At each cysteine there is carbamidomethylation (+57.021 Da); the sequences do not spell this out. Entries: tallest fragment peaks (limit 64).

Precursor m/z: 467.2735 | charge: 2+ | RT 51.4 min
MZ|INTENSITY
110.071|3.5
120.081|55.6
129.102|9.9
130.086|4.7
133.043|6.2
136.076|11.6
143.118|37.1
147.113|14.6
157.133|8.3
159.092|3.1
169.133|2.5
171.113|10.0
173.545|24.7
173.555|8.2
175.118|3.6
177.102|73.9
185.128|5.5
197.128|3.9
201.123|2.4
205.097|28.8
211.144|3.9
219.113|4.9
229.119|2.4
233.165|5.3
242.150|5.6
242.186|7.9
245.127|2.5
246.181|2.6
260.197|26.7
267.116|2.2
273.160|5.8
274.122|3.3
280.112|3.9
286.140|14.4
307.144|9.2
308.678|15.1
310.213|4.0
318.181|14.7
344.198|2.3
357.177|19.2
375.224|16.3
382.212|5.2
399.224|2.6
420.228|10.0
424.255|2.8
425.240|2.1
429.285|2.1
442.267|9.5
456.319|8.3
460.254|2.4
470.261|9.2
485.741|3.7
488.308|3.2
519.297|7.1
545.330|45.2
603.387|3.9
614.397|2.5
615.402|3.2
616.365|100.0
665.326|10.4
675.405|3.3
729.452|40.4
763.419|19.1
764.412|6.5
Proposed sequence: GFIAGIDLK
Conf.: 99%
Could also be: none
Modified residues: none
Precursor mass error: -0.7 ppm
Intensity explained: 69%
Taxon: Mus musculus
Residues whose order the peaks leave open: G1-F2
Ion assignments: [(120.08, "immonium F"), (129.10, "y1-H2O"), (130.09, "y1-NH3"), (143.12, "int. GI-CO"), (147.11, "y1"), (157.13, "int. IA-CO"), (171.11, "int. GI"), (177.10, "a2"), (185.13, "int. IA"), (201.12, "int. ID-CO"), (205.10, "b2"), (229.12, "int. ID"), (242.15, "int. IAG"), (242.19, "y2-H2O"), (260.20, "y2"), (286.14, "int. GID"), (318.18, "b3"), (357.18, "int. AGID"), (375.22, "y3"), (399.22, "int. GIDL"), (488.31, "y4"), (545.33, "y5"), (616.37, "y6"), (729.45, "y7")]

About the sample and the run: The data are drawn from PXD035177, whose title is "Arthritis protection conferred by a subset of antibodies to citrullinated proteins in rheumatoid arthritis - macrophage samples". The biological material was derived from Mus musculus. Experimental condition: material: macrophage protein extract; treatment: LPS stimulation overnight; dose: 500 ng/ml LPS; extract: immunoprecipitation with biotinylated monoclonal antibody. Digestion protease: trypsin. Spectra from Orbitrap Fusion Lumos, fragmentation method HCD.